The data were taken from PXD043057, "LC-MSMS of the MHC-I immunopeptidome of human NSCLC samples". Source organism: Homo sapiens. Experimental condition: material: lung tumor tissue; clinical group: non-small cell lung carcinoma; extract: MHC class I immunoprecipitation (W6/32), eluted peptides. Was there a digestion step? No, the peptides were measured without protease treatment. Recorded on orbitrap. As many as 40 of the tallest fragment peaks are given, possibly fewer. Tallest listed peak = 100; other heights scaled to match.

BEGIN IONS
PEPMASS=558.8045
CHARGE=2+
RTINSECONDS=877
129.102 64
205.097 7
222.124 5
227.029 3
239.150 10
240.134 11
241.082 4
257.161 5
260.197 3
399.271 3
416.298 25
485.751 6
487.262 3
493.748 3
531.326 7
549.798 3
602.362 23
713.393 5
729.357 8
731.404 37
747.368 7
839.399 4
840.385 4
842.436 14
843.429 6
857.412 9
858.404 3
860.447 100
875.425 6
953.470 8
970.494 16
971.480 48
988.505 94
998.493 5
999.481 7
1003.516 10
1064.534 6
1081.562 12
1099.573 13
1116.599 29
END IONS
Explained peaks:
260.20 → y2
416.30 → y3
531.33 → y4
602.36 → y5
731.40 → y6
860.45 → y7
988.51 → y8
257.16 → b2
857.41 → b7
399.27 → y3-17
713.39 → y6-18
842.44 → y7-18
970.49 → y8-18
971.48 → y8-17
485.75 → y8-18(2+)
239.15 → b2-18
240.13 → b2-17
839.40 → b7-18
840.39 → b7-17
549.80 → prec-18(2+)
1116.60 → prec
Best hit: KQEEADRKL
Chance of being right: 99%
Precursor mass error: +0.9 ppm; Intensity explained: 72%; Bond coverage: 7 of 8; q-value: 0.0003; Neutral mass: 1115.594 Da